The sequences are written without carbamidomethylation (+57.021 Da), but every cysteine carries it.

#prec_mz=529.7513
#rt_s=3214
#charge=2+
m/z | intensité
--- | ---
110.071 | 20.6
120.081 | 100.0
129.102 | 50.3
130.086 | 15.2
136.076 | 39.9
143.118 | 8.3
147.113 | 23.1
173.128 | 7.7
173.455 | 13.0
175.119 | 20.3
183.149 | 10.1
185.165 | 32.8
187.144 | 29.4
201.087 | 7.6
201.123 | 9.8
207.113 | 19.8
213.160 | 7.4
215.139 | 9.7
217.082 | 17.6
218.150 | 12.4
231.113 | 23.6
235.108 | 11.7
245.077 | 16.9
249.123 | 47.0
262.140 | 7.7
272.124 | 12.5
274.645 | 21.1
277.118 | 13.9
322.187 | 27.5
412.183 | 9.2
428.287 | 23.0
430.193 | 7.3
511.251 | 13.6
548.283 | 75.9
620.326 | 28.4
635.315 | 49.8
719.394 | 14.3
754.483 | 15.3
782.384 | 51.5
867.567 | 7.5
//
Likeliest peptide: EFFSPEFR (confidence 99%)
Modified residues: none; Error: +1.1 ppm; Intensity explained: 47%; Order taken from the database: E1-F2, P5-E6
Peak assignments:
- y1, 175.119
- y2, 322.187
- y4, 548.283
- y4^2, 274.645
- y5, 635.315
- y6, 782.384
- b2, 277.118
- a2, 249.123
- FS-CO internal, 207.113
- FS internal, 235.108
- immonium F, 120.081

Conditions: Species in the dataset: Sulfurospirillum multivorans and Sulfurospirillum cavolei NBRC 109482. Sample conditions: material: cells; extract: crude extract, short SDS gel cleanup. Proteins were digested with trypsin. Instrument: Orbitrap Fusion (fragmentation by HCD).